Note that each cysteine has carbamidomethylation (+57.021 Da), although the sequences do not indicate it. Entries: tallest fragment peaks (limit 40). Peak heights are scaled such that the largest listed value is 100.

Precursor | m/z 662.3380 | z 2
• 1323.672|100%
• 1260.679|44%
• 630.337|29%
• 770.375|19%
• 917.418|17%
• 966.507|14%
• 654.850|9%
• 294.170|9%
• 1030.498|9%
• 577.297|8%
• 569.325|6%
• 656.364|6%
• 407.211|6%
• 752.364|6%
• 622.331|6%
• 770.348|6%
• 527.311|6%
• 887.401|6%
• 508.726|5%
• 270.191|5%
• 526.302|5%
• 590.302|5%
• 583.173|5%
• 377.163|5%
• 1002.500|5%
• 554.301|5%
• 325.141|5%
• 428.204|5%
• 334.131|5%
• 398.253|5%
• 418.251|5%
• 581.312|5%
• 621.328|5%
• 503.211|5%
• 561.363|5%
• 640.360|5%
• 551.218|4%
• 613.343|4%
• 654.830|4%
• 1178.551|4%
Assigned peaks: {"y4": 554.301, "b2 +RL": 270.191, "b3 +Q": 398.253, "b4 +Q": 526.302, "b6 +ED": 770.375, "b7 +M[Oxidation]": 917.418, "b8 +I": 1030.498, "b6-H2O": 752.364, "a8": 1002.500, "p-CH4SO²⁺": 630.337, "p": 1323.672}
Shortlist:
1. RLQQEDM[Oxidation]IFK 99%
Modifications: oxidation on M7; Elemental formula: C57H94N16O18S; Monoisotopic mass: 1322.6653 Da; Backbone bonds with an ion: 6 of 9; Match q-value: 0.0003; From protein: Cilia- and flagella-associated protein 91 (Cfap91, Q8BRC6); Location: 623-632; Neutral mass: 1322.661 Da; Order taken from the database: R1-L2, E5-D6, F9-K10

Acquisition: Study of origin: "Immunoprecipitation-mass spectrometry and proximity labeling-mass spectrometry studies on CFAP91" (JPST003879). Sample: Mus musculus. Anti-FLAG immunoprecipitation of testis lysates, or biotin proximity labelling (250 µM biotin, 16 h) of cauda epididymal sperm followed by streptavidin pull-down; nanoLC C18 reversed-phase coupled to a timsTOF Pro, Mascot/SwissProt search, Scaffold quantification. Sample details: method: nanoLC-MS/MS, timsTOF Pro. Proteolytic enzyme: trypsin.